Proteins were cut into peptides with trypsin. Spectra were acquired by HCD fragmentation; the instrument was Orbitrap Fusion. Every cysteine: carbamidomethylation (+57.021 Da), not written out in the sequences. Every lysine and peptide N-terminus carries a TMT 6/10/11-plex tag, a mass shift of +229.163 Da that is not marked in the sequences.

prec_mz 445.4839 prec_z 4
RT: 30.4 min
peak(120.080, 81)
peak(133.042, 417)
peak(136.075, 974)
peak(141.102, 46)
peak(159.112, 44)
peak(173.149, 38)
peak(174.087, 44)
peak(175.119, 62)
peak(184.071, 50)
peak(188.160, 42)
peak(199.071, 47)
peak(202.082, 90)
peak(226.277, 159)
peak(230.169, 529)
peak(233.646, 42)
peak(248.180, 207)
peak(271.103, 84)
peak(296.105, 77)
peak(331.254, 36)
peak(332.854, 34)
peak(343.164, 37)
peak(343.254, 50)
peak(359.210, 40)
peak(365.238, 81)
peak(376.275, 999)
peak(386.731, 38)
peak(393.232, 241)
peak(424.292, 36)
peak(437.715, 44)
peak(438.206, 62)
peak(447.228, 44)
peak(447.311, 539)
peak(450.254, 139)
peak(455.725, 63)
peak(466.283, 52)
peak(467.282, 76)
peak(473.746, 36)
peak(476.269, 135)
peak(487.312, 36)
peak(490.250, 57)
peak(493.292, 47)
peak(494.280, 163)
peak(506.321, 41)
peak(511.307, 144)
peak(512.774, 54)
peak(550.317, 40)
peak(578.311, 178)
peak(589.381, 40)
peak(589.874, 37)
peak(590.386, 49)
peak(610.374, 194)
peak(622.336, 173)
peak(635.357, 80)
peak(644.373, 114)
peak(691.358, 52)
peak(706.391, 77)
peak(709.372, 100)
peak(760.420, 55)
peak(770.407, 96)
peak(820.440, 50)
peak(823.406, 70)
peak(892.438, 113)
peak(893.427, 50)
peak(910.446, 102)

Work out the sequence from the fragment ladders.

The precursor appears at m/z 445.4839 with charge 4+; its neutral mass is 1777.906 Da.

y ions: C-terminus first, starting mass water plus a proton (19.018):
y1 376.275: +357.257 = K(+229.16)
y2 447.311: +71.036 = A
y3 610.374: +163.063 = Y
y4 770.407: +160.033 = C(+57.02)
How far from the last y ion to MH+? 1008.51 = residues left unassigned

The b ions, taken from the N-terminus, build up from a proton (1.007):
b1 393.232: +392.225 = Y with the terminal +229.16
b2 494.280: +101.048 = T
b3 622.336: +128.056 = Q
b4 709.372: +87.036 = S
b5 823.406: +114.034 = N
b6 910.446: +87.040 = S

The complement of y 770.407 lies 99.07 from b 910.446: V

So the match is YTQSNSVCYAK, and its mass works out to 1777.907 Da.

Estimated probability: 99%
Peak identities:
m/z 133.042: imm(C(cam))
m/z 136.075: imm(Y)
m/z 174.087: int SN-CO
m/z 184.071: int SN-H2O
m/z 202.082: int SN
m/z 230.169: intact tag
m/z 365.238: a1
m/z 376.275: y1
m/z 393.232: b1
m/z 447.311: y2
m/z 466.283: a2
m/z 476.269: b2-H2O
m/z 494.280: b2
m/z 610.374: y3
m/z 622.336: b3
m/z 691.358: b4-H2O
m/z 709.372: b4
m/z 770.407: y4
m/z 823.406: b5
m/z 892.438: b6-H2O
m/z 893.427: b6-NH3
m/z 910.446: b6